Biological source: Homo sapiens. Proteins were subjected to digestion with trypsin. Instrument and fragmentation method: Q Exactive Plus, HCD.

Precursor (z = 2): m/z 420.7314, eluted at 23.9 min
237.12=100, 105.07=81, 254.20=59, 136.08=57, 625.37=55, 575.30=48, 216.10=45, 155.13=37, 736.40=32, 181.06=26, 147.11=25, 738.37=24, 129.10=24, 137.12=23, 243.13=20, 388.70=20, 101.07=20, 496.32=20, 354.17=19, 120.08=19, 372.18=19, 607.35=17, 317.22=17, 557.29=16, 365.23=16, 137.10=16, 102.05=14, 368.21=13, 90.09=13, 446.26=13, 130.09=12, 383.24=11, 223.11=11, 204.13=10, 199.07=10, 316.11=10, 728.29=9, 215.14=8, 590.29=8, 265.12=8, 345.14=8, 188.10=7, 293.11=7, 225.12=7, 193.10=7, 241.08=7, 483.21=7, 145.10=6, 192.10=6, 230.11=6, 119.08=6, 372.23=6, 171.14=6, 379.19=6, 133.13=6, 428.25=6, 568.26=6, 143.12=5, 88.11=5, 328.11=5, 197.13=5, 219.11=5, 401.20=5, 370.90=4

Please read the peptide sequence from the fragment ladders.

The precursor sits at m/z 420.7314 with charge 2+, so the neutral mass is 839.448 Da.

y ladder as read from the C-terminus, with water plus a proton (19.018) as the base:
y1 155.13: +136.11 = K(+8.01)
y2 254.20: +99.07 = V
y3 383.24: +129.04 = E
y4 496.32: +113.08 = L/I
y5 625.37: +129.05 = E
The last y ion falls 215.09 short of MH+, which corresponds to a gap that could be N + T, or Q + S

We read the b series from the N-terminus, starting from a proton (1.007):
b2 216.10: +215.09 = a gap that could be N + T, or Q + S
b3 345.14: +129.04 = E

Result: [215.09 Da]ELEVK[Label:13C(6)15N(2)], incomplete where a mass is shown. L = Leu or Ile.

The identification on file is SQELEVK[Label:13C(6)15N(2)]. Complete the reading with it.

215.09: SQ, 215.091 by calculation
Its calculated mass is 839.448 Da, and the precursor gives 839.448.

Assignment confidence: 0.99
Explained peaks: 155.13 is y1; 254.20 is y2; 383.24 is y3; 496.32 is y4; 625.37 is y5; 216.10 is b2; 345.14 is b3; 137.12 is y1-H2O; 365.23 is y3-H2O; 607.35 is y5-H2O; 736.40 is y6-NH3; 368.21 is y6-H2O++; 199.07 is b2-NH3; 328.11 is b3-NH3; 188.10 is a2; 354.17 is int(ELE-H2O); 372.18 is int(ELE); 101.07 is imm. Q; 102.05 is imm. E